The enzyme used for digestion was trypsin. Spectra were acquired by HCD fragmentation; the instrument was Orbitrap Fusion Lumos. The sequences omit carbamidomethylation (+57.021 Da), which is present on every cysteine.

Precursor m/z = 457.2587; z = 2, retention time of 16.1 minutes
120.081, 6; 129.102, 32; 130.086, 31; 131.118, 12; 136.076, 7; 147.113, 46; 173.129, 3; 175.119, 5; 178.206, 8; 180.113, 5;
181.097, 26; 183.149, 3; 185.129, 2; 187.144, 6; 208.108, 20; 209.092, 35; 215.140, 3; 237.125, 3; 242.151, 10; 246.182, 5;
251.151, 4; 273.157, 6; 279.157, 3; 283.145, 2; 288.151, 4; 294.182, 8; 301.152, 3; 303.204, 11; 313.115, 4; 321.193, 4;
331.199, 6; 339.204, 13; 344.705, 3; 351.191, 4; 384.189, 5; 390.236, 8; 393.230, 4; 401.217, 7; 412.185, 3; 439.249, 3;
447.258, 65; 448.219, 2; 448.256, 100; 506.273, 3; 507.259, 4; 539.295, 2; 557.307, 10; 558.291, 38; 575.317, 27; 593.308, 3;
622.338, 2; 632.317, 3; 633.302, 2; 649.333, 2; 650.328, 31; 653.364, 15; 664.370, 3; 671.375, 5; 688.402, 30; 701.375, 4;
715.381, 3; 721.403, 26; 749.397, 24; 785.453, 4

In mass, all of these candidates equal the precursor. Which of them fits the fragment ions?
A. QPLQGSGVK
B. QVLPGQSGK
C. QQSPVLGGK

Best fit: A

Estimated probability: 99%
Fragment assignments: 147.113: y1, 246.182: y2, 303.204: y3, 390.236: y4, 447.258: y5, 575.317: y6, 688.402: y7, 344.705: y7^2+, 785.453: y8, 393.230: y8^2+, 339.204: b3, 129.102: y1-H2O, 130.086: y1-NH3, 557.307: y6-H2O, 558.291: y6-NH3, 279.157: y6-H2O^2+, 671.375: y7-NH3, 208.108: b2-H2O, 209.092: b2-NH3, 321.193: b3-H2O, 506.273: b5-H2O, 507.259: b5-NH3, 593.308: b6-H2O, 650.328: b7-H2O, 749.397: b8-H2O, 448.256: p-H2O^2+, 242.151: LQ internal, 301.152: GSGV internal